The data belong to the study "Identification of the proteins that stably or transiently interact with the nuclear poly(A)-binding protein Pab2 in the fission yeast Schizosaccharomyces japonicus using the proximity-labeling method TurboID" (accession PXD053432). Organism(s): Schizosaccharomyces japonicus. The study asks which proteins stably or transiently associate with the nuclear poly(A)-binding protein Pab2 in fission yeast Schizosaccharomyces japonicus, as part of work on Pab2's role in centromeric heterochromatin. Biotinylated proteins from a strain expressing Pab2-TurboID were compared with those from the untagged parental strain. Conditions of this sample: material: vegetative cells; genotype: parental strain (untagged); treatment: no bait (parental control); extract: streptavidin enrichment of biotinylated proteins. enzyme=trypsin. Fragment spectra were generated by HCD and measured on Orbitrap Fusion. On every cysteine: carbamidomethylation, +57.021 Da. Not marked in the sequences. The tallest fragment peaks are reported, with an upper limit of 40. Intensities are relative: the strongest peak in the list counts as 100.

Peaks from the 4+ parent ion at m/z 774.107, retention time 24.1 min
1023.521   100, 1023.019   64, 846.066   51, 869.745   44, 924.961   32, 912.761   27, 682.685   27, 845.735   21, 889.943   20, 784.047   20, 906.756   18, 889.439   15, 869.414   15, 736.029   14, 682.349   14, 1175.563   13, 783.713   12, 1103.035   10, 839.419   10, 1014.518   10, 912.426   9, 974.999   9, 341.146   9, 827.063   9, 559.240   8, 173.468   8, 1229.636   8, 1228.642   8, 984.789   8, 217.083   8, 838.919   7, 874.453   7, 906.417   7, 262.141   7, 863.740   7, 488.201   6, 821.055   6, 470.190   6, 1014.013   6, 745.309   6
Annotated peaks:
y2 262.141
y8 874.453
y11 1228.642
y15 2+ 838.919
y16 2+ 889.439
y17 2+ 924.961
y19 2+ 1023.019
y19 3+ 682.349
y20 2+ 1103.035
y22 3+ 783.713
y24 3+ 845.735
y25 3+ 869.414
y26 3+ 912.426
b5 488.201
b6 559.240
b8 745.309
b27 3+ 906.417
y19-H2O 2+ 1014.013
y19-NH3 2+ 1014.518
b4-H2O 341.146
b5-H2O 470.190
internal-SE 217.083
y19 3+ 13C 682.685
y22 3+ 13C 784.047
y15 2+ 13C 839.419
y24 3+ 13C 846.066
y25 3+ 13C 869.745
y16 2+ 13C 889.943
b27 3+ 13C 906.756
y26 3+ 13C 912.761
y19 2+ 13C 1023.521
y11 13C 1229.636
Sequence: AASEQ(deam)AGEGSCPVATSSHHPEKPTSVLDDK, probability 90%
Chemical formula: C127H201N37O51S
Calculated mass: 3092.3993 Da
Backbone bonds with an ion: 13 of 29
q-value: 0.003
Protein: Reticulon-like protein (rtn1, B6JZ25)
Protein positions: 79-108
Taxon: Schizosaccharomyces japonicus
Observed mass: 3092.399 Da
Stretches of unproven order: A1-E4, G7-E8, G9-S10, P12-V13, S16-H19, P20-K22, P23-L27, D29-K30